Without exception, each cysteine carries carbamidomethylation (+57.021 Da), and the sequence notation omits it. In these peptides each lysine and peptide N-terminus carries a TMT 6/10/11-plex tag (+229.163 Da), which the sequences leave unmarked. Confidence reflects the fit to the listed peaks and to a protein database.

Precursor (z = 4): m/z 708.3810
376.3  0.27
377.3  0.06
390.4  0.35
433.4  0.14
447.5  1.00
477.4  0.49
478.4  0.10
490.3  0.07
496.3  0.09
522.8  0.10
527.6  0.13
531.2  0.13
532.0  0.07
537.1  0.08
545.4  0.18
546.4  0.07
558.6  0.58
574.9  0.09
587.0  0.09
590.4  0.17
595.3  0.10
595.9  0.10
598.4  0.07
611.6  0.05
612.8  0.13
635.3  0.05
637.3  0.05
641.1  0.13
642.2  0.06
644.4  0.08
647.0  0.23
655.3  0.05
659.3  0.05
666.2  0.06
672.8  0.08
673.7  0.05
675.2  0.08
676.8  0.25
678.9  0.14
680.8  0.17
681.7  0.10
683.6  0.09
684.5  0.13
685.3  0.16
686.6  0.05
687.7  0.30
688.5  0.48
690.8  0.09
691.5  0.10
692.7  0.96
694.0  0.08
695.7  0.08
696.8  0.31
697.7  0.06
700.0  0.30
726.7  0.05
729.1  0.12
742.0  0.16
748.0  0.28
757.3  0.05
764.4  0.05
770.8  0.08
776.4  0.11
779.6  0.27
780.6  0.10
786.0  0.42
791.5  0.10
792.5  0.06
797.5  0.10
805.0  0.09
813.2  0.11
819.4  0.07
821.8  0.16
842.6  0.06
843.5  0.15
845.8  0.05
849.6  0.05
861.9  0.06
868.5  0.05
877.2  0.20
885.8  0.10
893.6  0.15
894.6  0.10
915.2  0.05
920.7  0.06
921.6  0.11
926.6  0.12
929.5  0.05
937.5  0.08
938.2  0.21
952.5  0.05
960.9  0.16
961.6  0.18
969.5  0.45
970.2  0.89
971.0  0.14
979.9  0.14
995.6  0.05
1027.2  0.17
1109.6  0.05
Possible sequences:
* ITTPHNPAQGQPHLNGM[Oxidation]SNITK 99%
Modifications: oxidation on M17 | Calculated mass: 2829.4961 Da | Mass error: -0.4 ppm | Explained intensity: 26% | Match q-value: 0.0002 | From protein: Poly(A) polymerase gamma (PAPOLG, Q9BWT3) | Location: 618-639 | Order not fixed by the main ion series: I1-T3, P4-H5, P7-Q9, G10-Q11, P12-H13, G16-M17, S18-N19
Assignments: 376.3 is y1, 377.3 is y1 isotope, 390.4 is b5++, 447.5 is b6++, 477.4 is y2, 478.4 is y2 isotope, 545.4 is b3, 546.4 is b3 isotope, 590.4 is y3, 595.3 is b9++, 729.1 is y11++, 791.5 is y5, 792.5 is y5 isotope, 805.0 is b13++, 893.6 is b6, 894.6 is b6 isotope, 938.2 is b16-H2O++, 969.5 is y16++, 995.6 is y7, 1109.6 is y8

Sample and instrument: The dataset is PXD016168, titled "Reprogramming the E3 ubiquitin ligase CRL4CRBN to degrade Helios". Sample species: Homo sapiens. Sample conditions: run type: fraction series; strain: Jurkat; material: cells; health: T-cell acute lymphoblastic leukemia cell line; time: 4 hours; tmt channels: vehicle (DMSO) x3, ALV1 1 µM, ALV2 1 µM; fraction: 8. Digestion enzyme: trypsin. How were the spectra acquired? On Orbitrap Fusion Lumos, using CID. Expect fragment mass errors of up to 0.5 m/z.